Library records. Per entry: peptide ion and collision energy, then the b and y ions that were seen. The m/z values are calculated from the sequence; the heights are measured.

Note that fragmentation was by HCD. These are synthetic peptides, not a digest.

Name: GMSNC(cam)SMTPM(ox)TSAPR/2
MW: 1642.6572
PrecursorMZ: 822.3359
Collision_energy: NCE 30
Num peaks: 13
175.119 69 y1
189.069 130 b2
272.172 318 y2
343.209 137 y3
390.144 64 b4
430.241 130 y4
531.289 71 y5
550.175 56 b5
775.377 999 y7
876.424 587 y8
1007.465 284 y9
1094.497 394 y10
1254.528 159 y11

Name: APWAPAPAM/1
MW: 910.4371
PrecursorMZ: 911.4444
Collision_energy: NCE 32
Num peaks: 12
169.097 292 b2
221.095 23 y2
318.148 999 y3
355.176 457 b3
389.185 95 y4
426.214 371 b4
486.238 357 y5
523.266 115 b5
557.275 102 y6
594.303 133 b6
762.393 17 b8
840.407 20 y8

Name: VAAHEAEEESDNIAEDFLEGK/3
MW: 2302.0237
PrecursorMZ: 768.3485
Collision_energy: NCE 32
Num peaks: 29
147.113 36 y1
171.113 56 b2
204.134 225 y2
333.177 219 y3
354.669 12 b7^2
379.209 106 b4
419.190 34 b8^2
446.261 159 y4
483.712 77 b9^2
508.251 162 b5
527.228 52 b10^2
579.289 156 b6
584.741 77 b11^2
593.329 189 y5
641.763 88 b12^2
698.305 100 b13^2
708.331 421 b7
837.374 635 b8
837.399 635 y7
908.436 999 y8
966.416 291 b9
1021.520 97 y9
1053.448 61 b10
1135.563 41 y10
1168.475 204 b11
1250.590 21 y11
1282.518 310 b12
1337.622 13 y12
1395.602 20 b13

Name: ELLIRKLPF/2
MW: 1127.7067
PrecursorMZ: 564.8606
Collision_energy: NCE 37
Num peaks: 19
166.086 47 y1
243.134 159 b2
263.139 999 y2
356.218 44 b3
376.223 28 y3
387.255 8 y6^2
433.795 37 b7^2
443.797 50 y7^2
469.302 6 b4
482.321 21 b8^2
500.339 32 y8^2
504.318 11 y4
625.403 55 b5
660.419 91 y5
753.498 359 b6
773.503 207 y6
866.582 287 b7
886.587 357 y7
999.671 26 y8

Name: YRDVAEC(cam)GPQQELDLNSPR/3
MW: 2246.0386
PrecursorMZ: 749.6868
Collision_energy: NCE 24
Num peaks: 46
175.119 31 y1
272.172 278 y2
293.669 7 y5^2
320.172 71 b2
359.204 325 y3
367.677 20 b6^2
407.725 35 y7^2
435.199 45 b3
447.692 36 b7^2
472.246 14 y8^2
473.247 408 y4
476.203 61 b8^2
524.729 66 b9^2
534.267 186 b4
536.275 115 y9^2
586.331 405 y5
588.759 336 b10^2
605.304 360 b5
648.831 513 y11^2
652.788 498 b11^2
677.341 263 y12^2
701.358 983 y6
717.309 733 b12^2
734.347 611 b6
757.357 226 y13^2
773.851 221 b13^2
814.442 999 y7
821.878 61 y14^2
831.365 250 b14^2
857.397 39 y15^2
887.907 72 b15^2
894.377 428 b7
906.931 7 y16^2
943.484 728 y8
944.928 68 b16^2
951.399 751 b8
988.444 67 b17^2
1048.452 13 b9
1071.543 455 y9
1176.510 242 b10
1199.601 63 y10
1296.654 50 y11
1304.569 37 b11
1353.676 36 y12
1433.611 44 b12
1546.695 10 b13

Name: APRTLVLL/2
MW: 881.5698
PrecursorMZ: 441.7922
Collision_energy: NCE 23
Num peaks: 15
132.102 305 y1
169.097 2 b2
245.186 318 y2
270.169 4 b5^2
319.703 81 b6^2
325.198 6 b3
344.254 8 y3
376.245 126 b7^2
406.274 9 y7^2
426.246 3 b4
539.330 82 b5
638.398 999 b6
714.487 6 y6
751.482 645 b7
811.540 5 y7

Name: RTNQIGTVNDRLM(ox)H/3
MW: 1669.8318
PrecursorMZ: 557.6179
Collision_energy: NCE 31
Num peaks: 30
156.077 946 y1
250.632 159 b4^2
258.156 18 b2
286.652 103 y4^2
303.112 45 y2
307.174 100 b5^2
335.685 92 b6^2
344.166 19 y5^2
372.199 106 b3
386.209 82 b7^2
401.187 121 y6^2
416.196 22 y3
450.721 124 y7^2
500.258 872 b4
529.756 68 y9^2
572.297 39 y4
586.298 17 y10^2
613.342 210 b5
628.329 183 b11^2
670.363 282 b6
684.871 211 b12^2
687.324 97 y5
758.388 999 b13^2
771.411 346 b7
801.367 455 y6
870.479 62 b8
900.436 137 y7
1001.483 75 y8
1058.505 228 y9
1099.549 70 b10

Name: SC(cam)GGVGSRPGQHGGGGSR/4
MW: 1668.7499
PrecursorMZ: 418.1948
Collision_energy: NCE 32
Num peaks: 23
175.119 50 y1
248.070 97 b2
314.152 194 y7^2
376.194 33 y4
384.859 8 y12^3
403.866 193 y13^3
406.692 10 y9^2
433.215 159 y5
436.889 128 y14^3
455.218 105 y10^2
455.896 156 y15^3
474.903 312 y16^3
490.237 569 y6
522.238 13 b11^2
528.247 11 y17^3
533.268 39 y11^2
576.784 99 y12^2
605.295 999 y13^2
627.296 69 y7
654.829 96 y14^2
683.340 85 y15^2
711.851 80 y16^2
909.429 60 y10

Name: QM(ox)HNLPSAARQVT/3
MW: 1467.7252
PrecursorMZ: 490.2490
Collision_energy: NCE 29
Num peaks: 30
110.071 15 imm H
120.066 225 y1
207.084 4 b3^2
219.134 27 y2
264.105 239 b4^2
276.101 19 b2
287.669 2 y5^2
320.647 241 b5^2
323.188 11 y6^2
347.193 27 y3
369.174 59 b6^2
412.690 44 b7^2
413.160 66 b3
415.230 999 y8^2
448.208 13 b8^2
471.772 15 y9^2
503.294 82 y4
527.203 321 b4
561.777 21 b10^2
574.331 292 y5
597.323 13 y11^2
625.807 79 b11^2
640.287 321 b5
645.368 393 y6
670.841 4 y12^2
675.341 31 b12^2
732.400 620 y7
829.453 670 y8
942.537 4 y9
1056.580 4 y10

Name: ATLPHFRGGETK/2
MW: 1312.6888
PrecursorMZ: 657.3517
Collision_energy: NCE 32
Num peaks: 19
147.113 71 y1
173.092 115 b2
248.160 148 y2
466.241 162 y8^2
491.246 43 y5
514.767 999 y9^2
520.288 17 b5
533.775 20 b10^2
571.309 146 y10^2
584.299 40 b11^2
621.833 45 y11^2
647.347 52 y6
794.416 147 y7
823.457 18 b7
931.474 149 y8
1028.527 648 y9
1066.543 110 b10
1141.611 39 y10
1167.591 22 b11

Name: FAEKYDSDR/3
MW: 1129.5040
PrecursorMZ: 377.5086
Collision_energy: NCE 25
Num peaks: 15
175.119 75 y1
189.093 3 y3^2
219.113 67 b2
290.146 23 y2
320.160 4 b5^2
328.138 4 y5^2
348.155 4 b3
377.178 204 y3
377.674 8 b6^2
392.185 322 y6^2
456.707 183 y7^2
492.225 999 y8^2
655.268 536 y5
783.363 129 y6
912.406 4 y7

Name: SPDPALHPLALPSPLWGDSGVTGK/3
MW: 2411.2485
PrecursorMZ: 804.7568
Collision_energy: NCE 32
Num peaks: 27
147.113 319 y1
185.092 342 b2
204.134 144 y2
300.119 222 b3
305.182 230 y3
464.748 169 b9^2
500.267 514 b10^2
548.304 278 y6
556.809 143 b11^2
558.788 617 y11^2
581.293 110 b6
602.304 145 y12^2
605.335 120 b12^2
650.830 195 y13^2
663.331 189 y7
697.377 92 b14^2
718.352 341 b7
720.352 839 y8
906.432 999 y9
928.489 135 b9
999.526 305 b10
1019.516 276 y10
1112.610 621 b11
1116.568 480 y11
1203.600 171 y12
1296.695 168 b13
1300.653 378 y13

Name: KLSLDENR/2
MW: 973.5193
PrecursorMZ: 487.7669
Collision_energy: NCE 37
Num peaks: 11
175.119 119 y1
242.186 74 b2
289.162 119 y2
329.218 14 b3
418.204 275 y3
533.231 148 y4
557.329 11 b5
646.315 134 y5
686.372 5 b6
733.348 999 y6
846.432 515 y7

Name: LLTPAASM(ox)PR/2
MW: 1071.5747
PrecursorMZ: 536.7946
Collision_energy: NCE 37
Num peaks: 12
175.119 98 y1
227.175 999 b2
272.172 145 y2
328.223 149 b3
373.187 962 y7^2
419.207 42 y3
423.711 98 y8^2
506.239 295 y4
577.276 753 y5
648.313 903 y6
745.366 865 y7
846.414 190 y8